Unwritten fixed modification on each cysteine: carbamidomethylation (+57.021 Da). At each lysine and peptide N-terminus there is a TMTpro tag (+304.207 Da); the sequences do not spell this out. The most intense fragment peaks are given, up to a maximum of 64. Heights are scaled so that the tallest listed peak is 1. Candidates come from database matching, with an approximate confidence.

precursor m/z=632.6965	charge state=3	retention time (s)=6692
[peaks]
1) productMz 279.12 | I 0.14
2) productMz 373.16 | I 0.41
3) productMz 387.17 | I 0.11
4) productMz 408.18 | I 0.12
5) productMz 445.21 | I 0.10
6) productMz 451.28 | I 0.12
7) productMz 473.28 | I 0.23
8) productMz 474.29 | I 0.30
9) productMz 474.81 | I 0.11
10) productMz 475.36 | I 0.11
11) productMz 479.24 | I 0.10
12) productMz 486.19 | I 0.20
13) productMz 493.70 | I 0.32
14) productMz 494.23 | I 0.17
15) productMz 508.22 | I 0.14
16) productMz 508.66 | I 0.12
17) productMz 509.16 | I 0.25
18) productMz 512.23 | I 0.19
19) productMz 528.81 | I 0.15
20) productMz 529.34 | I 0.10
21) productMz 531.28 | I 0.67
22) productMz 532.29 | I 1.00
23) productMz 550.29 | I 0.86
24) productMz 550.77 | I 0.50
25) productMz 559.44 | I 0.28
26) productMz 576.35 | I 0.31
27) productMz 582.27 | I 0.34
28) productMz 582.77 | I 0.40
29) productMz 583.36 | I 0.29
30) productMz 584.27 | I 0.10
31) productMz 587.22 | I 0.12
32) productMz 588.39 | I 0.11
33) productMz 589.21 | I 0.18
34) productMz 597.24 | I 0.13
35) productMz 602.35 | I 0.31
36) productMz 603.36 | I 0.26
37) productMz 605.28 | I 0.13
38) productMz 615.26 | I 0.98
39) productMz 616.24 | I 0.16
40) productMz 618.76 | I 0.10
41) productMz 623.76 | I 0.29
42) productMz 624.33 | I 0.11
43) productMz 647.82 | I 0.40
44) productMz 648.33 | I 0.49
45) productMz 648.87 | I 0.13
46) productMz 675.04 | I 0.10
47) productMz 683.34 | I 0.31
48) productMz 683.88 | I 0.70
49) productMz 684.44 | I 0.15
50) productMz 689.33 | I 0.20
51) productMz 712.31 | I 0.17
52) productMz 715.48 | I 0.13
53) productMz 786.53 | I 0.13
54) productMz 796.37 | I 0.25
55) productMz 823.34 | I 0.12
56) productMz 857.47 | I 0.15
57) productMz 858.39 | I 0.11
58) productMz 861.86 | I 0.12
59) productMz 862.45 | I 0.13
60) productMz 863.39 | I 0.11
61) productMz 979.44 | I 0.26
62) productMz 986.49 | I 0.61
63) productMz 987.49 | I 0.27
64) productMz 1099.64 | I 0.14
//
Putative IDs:
* AESEILSFLAGSVLR	0.90
Monoisotopic mass: 1895.0689 Da
Precursor mass error: -0.6 ppm
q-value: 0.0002
Measured neutral mass: 1895.068 Da
Matched peaks: 387.17 [y3], 474.29 [y4], 531.28 [y5], 532.29 [y10^2], 582.27 [b8-H2O^2], 602.35 [y6], 648.33 [b9^2], 683.88 [b10^2], 715.48 [y7], 861.86 [b14^2], 862.45 [y8]

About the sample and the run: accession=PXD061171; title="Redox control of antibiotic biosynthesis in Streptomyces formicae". Taxonomy: Streptomyces formicae. The sample: material: whole-cell biomass; medium: SFM agar; time: 5 days growth. Proteins were subjected to digestion with trypsin. Data were collected with CID fragmentation on Orbitrap Eclipse. Low-resolution MS/MS; allow 0.5 m/z on fragment masses.